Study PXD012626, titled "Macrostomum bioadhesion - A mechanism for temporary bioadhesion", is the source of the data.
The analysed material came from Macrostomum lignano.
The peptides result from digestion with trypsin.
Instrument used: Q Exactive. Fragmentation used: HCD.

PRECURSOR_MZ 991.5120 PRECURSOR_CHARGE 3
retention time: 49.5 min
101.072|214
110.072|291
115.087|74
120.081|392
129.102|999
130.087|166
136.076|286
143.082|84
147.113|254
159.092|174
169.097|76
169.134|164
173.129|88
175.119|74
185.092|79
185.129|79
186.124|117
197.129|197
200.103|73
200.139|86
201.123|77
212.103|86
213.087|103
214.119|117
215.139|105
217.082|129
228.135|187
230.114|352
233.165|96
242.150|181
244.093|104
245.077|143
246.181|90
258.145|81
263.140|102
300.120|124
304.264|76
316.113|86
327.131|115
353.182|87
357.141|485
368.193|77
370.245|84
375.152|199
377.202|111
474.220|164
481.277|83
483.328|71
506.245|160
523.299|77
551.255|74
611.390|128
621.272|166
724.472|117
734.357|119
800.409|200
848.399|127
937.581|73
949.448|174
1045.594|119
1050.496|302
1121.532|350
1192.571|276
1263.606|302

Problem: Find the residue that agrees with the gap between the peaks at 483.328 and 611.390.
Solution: The distance between the peaks is 128.062, which fits the residue mass of glutamine (Q), 128.059.

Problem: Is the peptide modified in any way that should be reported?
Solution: No reportable modification.

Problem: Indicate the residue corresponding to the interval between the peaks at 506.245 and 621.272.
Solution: The difference is 115.027, which corresponds to aspartate (D), residue mass 115.027.

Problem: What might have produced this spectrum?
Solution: LKQLQINVDEAQDTLAAATTNLDETEK
Chance of being right: 90%
Close rivals: none

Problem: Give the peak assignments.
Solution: 101.07 is imm. Q | 129.10 is y1-H2O | 130.09 is y1-NH3 | 147.11 is y1 | 214.12 is internal-AAA | 233.17 is b4-H2O++ | 258.15 is y2-H2O | 316.11 is internal-DEA | 370.25 is b3 | 377.20 is y3 | 483.33 is b4 | 506.25 is y4 | 611.39 is b5 | 621.27 is y5 | 724.47 is b6 | 734.36 is y6 | 848.40 is y7 | 937.58 is b8 | 949.45 is y8 | 1050.50 is y9 | 1121.53 is y10 | 1192.57 is y11 | 1263.61 is y12

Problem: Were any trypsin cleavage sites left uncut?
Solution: It contains 1, located after K2.

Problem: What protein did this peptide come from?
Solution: Tropomyosin (A0A1I8H8N3), residues 99 to 125 (other genes whose proteins hold it: 4).